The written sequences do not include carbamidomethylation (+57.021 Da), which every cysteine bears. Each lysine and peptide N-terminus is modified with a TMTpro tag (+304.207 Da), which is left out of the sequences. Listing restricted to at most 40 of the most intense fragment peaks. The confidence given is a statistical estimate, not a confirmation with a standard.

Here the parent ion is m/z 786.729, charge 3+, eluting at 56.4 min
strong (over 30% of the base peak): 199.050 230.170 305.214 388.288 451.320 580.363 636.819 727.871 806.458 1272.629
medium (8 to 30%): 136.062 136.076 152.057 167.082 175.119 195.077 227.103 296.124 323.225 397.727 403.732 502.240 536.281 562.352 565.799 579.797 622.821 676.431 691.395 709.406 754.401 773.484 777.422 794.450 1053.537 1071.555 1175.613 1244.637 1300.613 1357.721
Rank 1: RFGEYNSNIS[Phospho]PEEK [firm]
Organism: Mus musculus
Neutral mass: 2357.165 Da
Order not fixed by the main ion series: R1-E4, Y5-N6, I9-S10
Fragment ions: {"451.32": "y1", "580.36": "y2", "806.46": "y4", "636.82": "b8^2", "305.21": "cleaved tag", "727.87": "b10-98^2", "1272.63": "b8", "709.41": "y3", "1053.54": "b6-18", "777.42": "b4-17", "136.08": "immonium Y", "794.45": "b4", "691.40": "y3-18", "562.35": "y2-18", "579.80": "b7^2", "227.10": "int(PE)", "536.28": "b6^2", "403.73": "y4^2", "1244.64": "a8", "1071.56": "b6", "397.73": "b4^2"}

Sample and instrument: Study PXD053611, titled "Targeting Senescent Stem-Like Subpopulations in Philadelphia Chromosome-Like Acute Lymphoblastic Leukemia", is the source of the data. Organism(s): Mus musculus. The proteins had been digested by trypsin. Instrument and fragmentation method: Q Exactive HF, HCD.